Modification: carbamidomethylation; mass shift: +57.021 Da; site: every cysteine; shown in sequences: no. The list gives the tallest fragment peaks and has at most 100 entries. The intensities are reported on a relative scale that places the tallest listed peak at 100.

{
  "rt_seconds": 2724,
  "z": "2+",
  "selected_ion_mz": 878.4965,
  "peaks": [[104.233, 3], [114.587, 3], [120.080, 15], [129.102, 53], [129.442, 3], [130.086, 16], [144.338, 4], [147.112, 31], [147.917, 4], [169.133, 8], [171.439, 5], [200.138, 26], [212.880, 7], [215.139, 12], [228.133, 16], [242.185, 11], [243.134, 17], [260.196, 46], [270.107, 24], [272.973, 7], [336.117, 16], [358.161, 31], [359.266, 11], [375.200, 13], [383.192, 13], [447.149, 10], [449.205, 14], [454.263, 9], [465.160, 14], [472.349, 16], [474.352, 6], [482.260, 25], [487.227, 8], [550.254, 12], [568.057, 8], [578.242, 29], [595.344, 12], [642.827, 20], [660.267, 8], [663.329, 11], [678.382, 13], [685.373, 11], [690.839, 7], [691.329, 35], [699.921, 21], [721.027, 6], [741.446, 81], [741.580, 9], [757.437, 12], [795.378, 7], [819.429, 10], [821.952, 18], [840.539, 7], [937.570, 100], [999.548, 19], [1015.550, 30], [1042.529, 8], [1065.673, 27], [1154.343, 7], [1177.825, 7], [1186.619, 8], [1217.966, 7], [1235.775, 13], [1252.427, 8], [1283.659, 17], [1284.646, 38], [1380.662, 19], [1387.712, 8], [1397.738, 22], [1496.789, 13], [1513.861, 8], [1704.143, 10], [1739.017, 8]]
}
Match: IEDYGLKPVPGDLVLK
Certainty: 0.99
PTMs: none
Error: -1.9 ppm
Explained intensity: 70%
Backbone bonds with an ion: 12 of 15
Measured neutral mass: 1754.978 Da
Order taken from the database: P8-V9, P10-D12
Ions assigned: 129.102 y1-H2O, 130.086 y1-NH3, 147.112 y1, 215.139 a2, 242.185 y2-H2O, 243.134 b2, 260.196 y2, 270.107 internal PGD, 336.117 internal DYG, 358.161 b3, 359.266 y3, 383.192 internal PGDL, 449.205 internal DYGL, 465.160 internal EDYG, 472.349 y4, 482.260 internal PGDLV, 550.254 a5, 578.242 b5, 595.344 internal PGDLVL, 642.827 b12++, 691.329 b6, 699.921 y13++, 741.446 y7, 757.437 y14++, 819.429 b7, 821.952 y15++, 937.570 y9, 1015.550 b9, 1065.673 y10, 1235.775 y12, 1284.646 b12, 1397.738 b13, 1496.789 b14, 1513.861 y14

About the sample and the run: Sample details: run type: standard. Ion dissociation was performed by HCD. The peptides are synthetic standards.